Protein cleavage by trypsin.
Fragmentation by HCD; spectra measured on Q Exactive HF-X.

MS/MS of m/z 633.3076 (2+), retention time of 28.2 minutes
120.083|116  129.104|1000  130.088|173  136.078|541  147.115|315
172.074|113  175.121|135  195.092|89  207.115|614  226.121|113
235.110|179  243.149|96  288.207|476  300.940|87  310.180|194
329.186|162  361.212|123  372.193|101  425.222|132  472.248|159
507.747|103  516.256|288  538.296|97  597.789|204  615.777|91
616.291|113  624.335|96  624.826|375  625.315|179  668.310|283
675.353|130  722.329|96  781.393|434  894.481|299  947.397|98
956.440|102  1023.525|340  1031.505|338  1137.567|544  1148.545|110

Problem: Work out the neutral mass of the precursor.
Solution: By the relation M = (m/z − 1.00728) × 2, M is 1264.601 Da.

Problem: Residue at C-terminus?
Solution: Lysine (K).

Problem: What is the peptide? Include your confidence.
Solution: AYGNNAHDIYK 0.99

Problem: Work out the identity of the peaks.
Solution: 129.104 y1-H2O, 130.088 y1-NH3, 136.078 Y immonium, 147.115 y1, 207.115 a2, 235.110 b2, 310.180 y2, 507.747 y9-NH3++, 516.256 y9++, 538.296 y4, 597.789 y10++, 675.353 y5, 956.440 b9, 1031.505 y9

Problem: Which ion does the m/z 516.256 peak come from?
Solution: It is y9++ at m/z 516.256: the last 9 residues (GNNAHDIYK), charge 2+.

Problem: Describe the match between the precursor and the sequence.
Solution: m/z (calc) = 633.2991; error = +13.4 ppm.

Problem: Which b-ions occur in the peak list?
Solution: b2 and b9.